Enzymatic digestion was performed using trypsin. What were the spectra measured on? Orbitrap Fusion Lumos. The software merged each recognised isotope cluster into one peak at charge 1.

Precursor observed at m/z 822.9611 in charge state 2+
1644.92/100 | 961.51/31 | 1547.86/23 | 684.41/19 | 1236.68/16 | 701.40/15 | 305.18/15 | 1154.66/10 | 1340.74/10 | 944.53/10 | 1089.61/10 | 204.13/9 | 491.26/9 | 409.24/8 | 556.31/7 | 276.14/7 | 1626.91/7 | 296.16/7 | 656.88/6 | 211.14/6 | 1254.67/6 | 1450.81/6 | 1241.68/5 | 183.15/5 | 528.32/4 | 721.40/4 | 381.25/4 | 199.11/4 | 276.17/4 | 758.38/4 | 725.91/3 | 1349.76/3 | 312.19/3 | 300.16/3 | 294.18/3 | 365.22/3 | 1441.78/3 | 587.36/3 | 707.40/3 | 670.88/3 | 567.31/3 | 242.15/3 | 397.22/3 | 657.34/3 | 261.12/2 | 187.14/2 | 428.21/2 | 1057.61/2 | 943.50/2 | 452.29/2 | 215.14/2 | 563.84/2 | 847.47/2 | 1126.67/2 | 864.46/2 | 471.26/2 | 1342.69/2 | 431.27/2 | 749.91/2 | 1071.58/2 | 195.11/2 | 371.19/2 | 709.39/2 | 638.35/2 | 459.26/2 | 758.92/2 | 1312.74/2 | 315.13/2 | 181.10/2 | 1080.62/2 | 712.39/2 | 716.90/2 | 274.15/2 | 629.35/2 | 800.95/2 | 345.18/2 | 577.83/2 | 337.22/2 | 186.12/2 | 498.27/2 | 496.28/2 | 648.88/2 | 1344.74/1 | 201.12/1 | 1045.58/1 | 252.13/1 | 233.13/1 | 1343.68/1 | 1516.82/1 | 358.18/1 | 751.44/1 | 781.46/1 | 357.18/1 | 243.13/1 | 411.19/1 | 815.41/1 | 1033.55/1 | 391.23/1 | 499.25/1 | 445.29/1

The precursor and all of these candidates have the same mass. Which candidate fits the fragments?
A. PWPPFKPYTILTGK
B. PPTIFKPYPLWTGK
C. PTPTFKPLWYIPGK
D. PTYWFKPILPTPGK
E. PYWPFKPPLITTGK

B
b and y ions that find a matching peak: 8 for A, 27 for B, 9 for C, 8 for D and 9 for E.

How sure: very strong, 99%
Assignments:
internal-PT-H2O: 181.10
internal-PL-CO: 183.15
y2-H2O+: 186.12
internal-TI-CO: 187.14
b2+: 195.11
internal-PT: 199.11
y2+: 204.13
internal-PL: 211.14
internal-TI: 215.14
internal-PY-CO: 233.13
internal-PY: 261.12
internal-FK: 276.17
internal-PTI-H2O: 294.18
b3+: 296.16
y3+: 305.18
internal-PTI: 312.19
internal-PYP: 358.18
a4+: 381.25
b7++: 391.23
internal-PLW: 397.22
b4+: 409.24
internal-PTIF: 459.26
internal-PYPL: 471.26
y4+: 491.26
internal-PLWT: 498.27
a5+: 528.32
b5+: 556.31
b10++: 577.83
internal-PTIFK: 587.36
internal-PYPLW: 657.34
b11++: 670.88
b6+: 684.41
y6+: 701.40
b12-H2O++: 712.39
y12-H2O++: 716.90
b12++: 721.40
y12++: 725.91
b13++: 749.91
internal-PYPLWT: 758.38
b7+: 781.46
y7+: 864.46
y8-H2O+: 943.50
b8+: 944.53
y8+: 961.51
y9+: 1089.61
a10+: 1126.67
b10+: 1154.66
y10+: 1236.68
a11+: 1312.74
b11+: 1340.74
y11+: 1349.76
b12+: 1441.78
y12+: 1450.81
y13+: 1547.86
parent+: 1644.92